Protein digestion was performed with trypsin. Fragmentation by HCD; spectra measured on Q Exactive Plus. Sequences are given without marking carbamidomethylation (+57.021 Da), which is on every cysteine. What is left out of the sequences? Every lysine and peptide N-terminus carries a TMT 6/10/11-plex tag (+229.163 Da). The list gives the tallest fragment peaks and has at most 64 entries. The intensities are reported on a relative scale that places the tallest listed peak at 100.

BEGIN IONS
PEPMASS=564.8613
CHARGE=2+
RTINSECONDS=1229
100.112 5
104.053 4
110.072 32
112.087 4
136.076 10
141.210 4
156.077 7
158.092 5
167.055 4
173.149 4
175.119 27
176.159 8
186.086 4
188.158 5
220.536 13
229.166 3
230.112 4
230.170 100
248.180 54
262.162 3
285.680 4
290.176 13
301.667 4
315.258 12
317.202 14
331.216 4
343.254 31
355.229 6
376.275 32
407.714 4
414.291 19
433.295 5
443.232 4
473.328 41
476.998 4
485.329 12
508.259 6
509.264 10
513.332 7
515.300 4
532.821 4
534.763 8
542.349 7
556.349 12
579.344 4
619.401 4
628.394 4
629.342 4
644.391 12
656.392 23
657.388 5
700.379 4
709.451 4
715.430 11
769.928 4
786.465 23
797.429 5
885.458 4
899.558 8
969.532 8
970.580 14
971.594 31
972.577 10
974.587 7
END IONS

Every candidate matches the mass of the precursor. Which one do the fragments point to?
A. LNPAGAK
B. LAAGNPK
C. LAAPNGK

B; LAAGNPK. b and y ion matches: 3 for A, 10 for B and 8 for C.

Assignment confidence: 0.99
What each peak is: whole tag at 230.170; a1 at 315.258; b1 at 343.254; y1 at 376.275; b2 at 414.291; y2 at 473.328; b3 at 485.329; b4 at 542.349; p-17^2 at 556.349; a5 at 628.394; y4 at 644.391; b5 at 656.392; y5 at 715.430; y6 at 786.465